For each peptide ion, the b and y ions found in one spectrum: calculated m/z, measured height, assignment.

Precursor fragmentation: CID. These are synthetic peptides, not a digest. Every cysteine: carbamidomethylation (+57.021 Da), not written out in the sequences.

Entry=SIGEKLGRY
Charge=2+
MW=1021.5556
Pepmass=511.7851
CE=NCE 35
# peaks
182.081 20 = y1, 201.123 110 = b2, 258.145 60 = b3,
318.695 90 = y5²⁺, 338.182 30 = y2, 383.216 10 = y6²⁺,
387.187 70 = b4, 395.204 380 = y3, 411.727 1000 = y7²⁺,
421.248 300 = b8²⁺, 468.269 140 = y8²⁺, 508.288 40 = y4,
628.366 100 = b6, 636.383 380 = y5, 685.388 10 = b7,
765.425 220 = y6, 822.447 650 = y7

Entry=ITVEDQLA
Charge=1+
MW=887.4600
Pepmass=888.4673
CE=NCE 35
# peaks
331.198 20 = y3, 443.250 30 = b4, 446.225 20 = y4,
558.277 60 = b5, 575.267 40 = y5, 674.336 70 = y6,
686.336 320 = b6, 775.383 10 = y7, 799.420 1000 = b7

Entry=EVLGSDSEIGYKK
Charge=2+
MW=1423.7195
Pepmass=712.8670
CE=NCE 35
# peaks
229.118 50 = b2, 275.208 40 = y2, 342.202 30 = b3,
438.271 20 = y3, 495.293 150 = y4, 513.759 20 = y9²⁺,
542.269 110 = y10²⁺, 598.812 1000 = y11²⁺, 601.283 50 = b6,
608.377 130 = y5, 648.346 130 = y12²⁺, 688.315 10 = b7,
737.419 30 = y6, 817.357 40 = b8, 824.451 270 = y7,
930.441 30 = b9, 939.478 140 = y8, 1026.510 120 = y9,
1083.532 400 = y10, 1150.526 40 = b11, 1196.616 190 = y11,
1278.621 20 = b12

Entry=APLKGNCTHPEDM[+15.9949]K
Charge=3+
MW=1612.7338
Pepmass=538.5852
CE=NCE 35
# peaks
282.181 20 = b3, 294.148 230 = y2, 318.139 10 = y5²⁺,
410.276 20 = b4, 467.298 20 = b5, 490.243 120 = b9²⁺,
517.208 370 = y8²⁺, 603.290 150 = b11²⁺, 635.271 160 = y5,
660.804 1000 = b12²⁺, 666.787 110 = y11²⁺, 723.329 70 = y12²⁺,
734.321 50 = b13²⁺, 772.329 30 = y6, 842.419 20 = b8,
979.478 40 = b9

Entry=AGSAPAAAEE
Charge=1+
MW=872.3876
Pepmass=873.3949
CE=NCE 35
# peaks
384.188 10 = b5, 419.177 20 = y4, 455.225 50 = b6,
490.214 50 = y5, 526.262 160 = b7, 587.267 1000 = y6,
597.299 220 = b8, 658.304 90 = y7, 726.342 460 = b9,
745.336 20 = y8

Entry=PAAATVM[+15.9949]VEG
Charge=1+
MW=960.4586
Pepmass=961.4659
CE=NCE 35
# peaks
311.171 40 = b4, 412.219 70 = b5, 451.186 50 = y4,
511.287 220 = b6, 550.254 40 = y5, 651.302 40 = y6,
658.323 300 = b7, 722.339 60 = y7, 757.391 800 = b8,
793.376 80 = y8, 886.434 1000 = b9

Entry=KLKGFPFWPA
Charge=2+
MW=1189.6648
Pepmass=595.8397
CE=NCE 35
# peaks
187.108 310 = y2, 242.186 40 = b2, 336.216 10 = b6²⁺,
370.281 40 = b3, 373.187 130 = y3, 409.750 20 = b7²⁺,
427.303 30 = b4, 475.250 110 = y8²⁺, 502.789 300 = b8²⁺,
520.255 20 = y4, 531.792 190 = y9²⁺, 551.316 260 = b9²⁺,
574.371 380 = b5, 617.308 140 = y5, 671.424 20 = b6,
764.377 20 = y6, 818.492 150 = b7, 821.398 20 = y7,
949.493 40 = y8, 1004.572 1000 = b8, 1062.577 110 = y9

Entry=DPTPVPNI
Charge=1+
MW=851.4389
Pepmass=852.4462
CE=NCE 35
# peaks
246.145 20 = y2, 314.135 80 = b3, 343.198 870 = y3,
411.187 50 = b4, 442.266 20 = y4, 510.256 1000 = b5,
539.319 930 = y5, 607.309 40 = b6, 640.366 250 = y6,
721.352 180 = b7, 737.419 70 = y7

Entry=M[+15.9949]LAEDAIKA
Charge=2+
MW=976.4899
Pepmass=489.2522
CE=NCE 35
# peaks
218.150 267 = y2, 261.127 367 = b2, 331.234 56 = y3,
332.164 211 = b3, 402.271 122 = y4, 415.735 11 = y8²⁺,
444.728 478 = b8²⁺, 461.206 100 = b4, 517.298 133 = y5,
576.233 67 = b5, 646.341 333 = y6, 647.271 178 = b6,
717.378 1000 = y7, 760.355 467 = b7, 830.462 56 = y8,
888.450 22 = b8

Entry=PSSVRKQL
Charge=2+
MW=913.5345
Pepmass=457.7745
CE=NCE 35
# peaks
185.092 140 = b2, 260.160 70 = y2, 272.124 20 = b3,
328.198 70 = b6²⁺, 365.732 240 = y6²⁺, 371.193 20 = b4,
388.255 40 = y3, 392.227 1000 = b7²⁺, 409.248 490 = y7²⁺,
527.294 60 = b5, 544.357 110 = y4, 643.425 100 = y5,
655.389 400 = b6, 730.457 440 = y6, 783.447 30 = b7,
817.489 270 = y7

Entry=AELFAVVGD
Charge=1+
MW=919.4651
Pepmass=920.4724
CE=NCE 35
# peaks
389.203 10 = y4, 460.240 20 = y5, 461.239 20 = b4,
532.277 70 = b5, 607.309 30 = y6, 631.345 640 = b6,
720.393 30 = y7, 730.413 1000 = b7, 787.435 350 = b8,
849.435 10 = y8

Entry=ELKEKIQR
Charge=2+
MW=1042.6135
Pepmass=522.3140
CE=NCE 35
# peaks
303.178 125 = y2, 401.251 500 = y6²⁺, 416.262 250 = y3,
457.793 1000 = y7²⁺, 500.271 125 = b4, 544.357 500 = y4,
673.399 500 = y5, 801.494 125 = y6

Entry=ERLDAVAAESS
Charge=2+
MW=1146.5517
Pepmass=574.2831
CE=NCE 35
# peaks
193.082 90 = y2, 286.151 60 = b2, 322.124 80 = y3,
378.206 10 = b7²⁺, 393.162 80 = y4, 399.235 40 = b3,
413.725 90 = b8²⁺, 464.199 330 = y5, 478.246 420 = b9²⁺,
509.762 20 = y10²⁺, 514.262 70 = b4, 521.762 1000 = b10²⁺,
563.267 40 = y6, 585.299 50 = b5, 634.304 20 = y7,
684.367 460 = b6, 749.331 20 = y8, 755.405 310 = b7,
826.442 390 = b8, 862.415 10 = y9, 955.484 560 = b9,
1042.516 50 = b10

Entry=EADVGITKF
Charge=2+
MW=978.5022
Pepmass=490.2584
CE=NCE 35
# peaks
166.086 360 = y1, 201.087 20 = b2, 294.181 160 = y2,
316.114 20 = b3, 332.705 20 = y6²⁺, 390.219 40 = y7²⁺,
395.229 1000 = y3, 407.719 110 = b8²⁺, 415.182 50 = b4,
425.737 20 = y8²⁺, 472.204 180 = b5, 508.313 100 = y4,
565.334 790 = y5, 585.288 100 = b6, 664.403 70 = y6,
686.336 110 = b7, 779.430 90 = y7, 814.430 320 = b8